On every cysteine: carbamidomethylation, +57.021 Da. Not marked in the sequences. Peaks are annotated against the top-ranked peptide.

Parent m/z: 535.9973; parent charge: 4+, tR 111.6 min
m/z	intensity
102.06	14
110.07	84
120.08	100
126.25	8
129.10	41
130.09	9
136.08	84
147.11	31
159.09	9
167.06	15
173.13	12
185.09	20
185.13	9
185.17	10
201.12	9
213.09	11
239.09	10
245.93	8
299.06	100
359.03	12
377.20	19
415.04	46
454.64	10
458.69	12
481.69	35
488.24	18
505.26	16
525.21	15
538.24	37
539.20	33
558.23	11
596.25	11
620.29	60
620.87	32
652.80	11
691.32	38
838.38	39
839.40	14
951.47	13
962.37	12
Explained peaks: 120.08 = F immonium | 110.07 = H immonium | 620.29 = y5+ | 129.10 = y1-H2O+ | 838.38 = y7+ | 691.32 = y6+ | 539.20 = b9++ | 147.11 = y1+ | 185.09 = a2+ | 377.20 = y3+ | 488.24 = y4-NH3+ | 505.26 = y4+ | 102.06 = E immonium | 951.47 = y8+ | 173.13 = TV-CO internal | 213.09 = b2+ | 130.09 = y1-NH3+ | 201.12 = TV internal
Ranked matches: {"DPDDHTVCHLLFAN(+0.98)QTEK": "fairly confident, 95%"}
Modifications: deamidation on N14
Error: +3.2 ppm
Matched intensity: 52%
Bonds covered: 9 of 17
Source protein: NADH-cytochrome b5 reductase 3 (CYB5R3, P00387)
Position in protein: 197-214
Organism: Homo sapiens
Neutral mass: 2139.960 Da
Order taken from the database: D1-P2, D3-H9, T16-E17

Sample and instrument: Species: Homo sapiens. Sample details: material: prostate tissue, FFPE radical prostatectomy; extract: whole cell protein extract, FASP digest; method: super-SILAC spike-in, SAX fractionation, Q Exactive. Proteins were digested with trypsin. Method used for fragmentation: HCD.